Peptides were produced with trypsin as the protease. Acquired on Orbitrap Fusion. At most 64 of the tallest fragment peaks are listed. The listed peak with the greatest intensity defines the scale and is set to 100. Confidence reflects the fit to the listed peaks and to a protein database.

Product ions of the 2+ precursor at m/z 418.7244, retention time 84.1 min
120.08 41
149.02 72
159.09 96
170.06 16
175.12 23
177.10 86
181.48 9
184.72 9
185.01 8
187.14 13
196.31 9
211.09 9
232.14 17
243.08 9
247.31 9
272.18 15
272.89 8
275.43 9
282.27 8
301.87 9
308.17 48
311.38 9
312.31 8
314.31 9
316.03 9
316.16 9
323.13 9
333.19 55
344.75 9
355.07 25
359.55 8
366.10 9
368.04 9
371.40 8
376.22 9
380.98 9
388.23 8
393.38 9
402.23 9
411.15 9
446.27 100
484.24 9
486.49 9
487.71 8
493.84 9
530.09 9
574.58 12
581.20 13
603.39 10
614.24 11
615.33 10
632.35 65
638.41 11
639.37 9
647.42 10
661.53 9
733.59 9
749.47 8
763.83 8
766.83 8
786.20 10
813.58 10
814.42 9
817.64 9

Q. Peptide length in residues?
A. It has 7 residues.

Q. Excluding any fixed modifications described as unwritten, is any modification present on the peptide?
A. The answer is no.

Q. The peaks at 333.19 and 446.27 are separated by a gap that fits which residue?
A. The residue mass of leucine or isoleucine (L/I) is 113.08, which matches the gap of 113.08.

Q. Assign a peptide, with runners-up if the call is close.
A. GFWLTGR
How sure: 99%

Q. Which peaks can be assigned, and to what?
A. {"175.12": "y_1", "232.14": "y_2", "333.19": "y_3", "446.27": "y_4", "632.35": "y_5", "316.16": "y_3-NH3", "615.33": "y_5-NH3", "308.17": "y_5-NH3++", "177.10": "a_2", "120.08": "imm(F)", "159.09": "imm(W)"}

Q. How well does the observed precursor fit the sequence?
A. Calculated m/z 418.7243 implies an error of +0.2 ppm.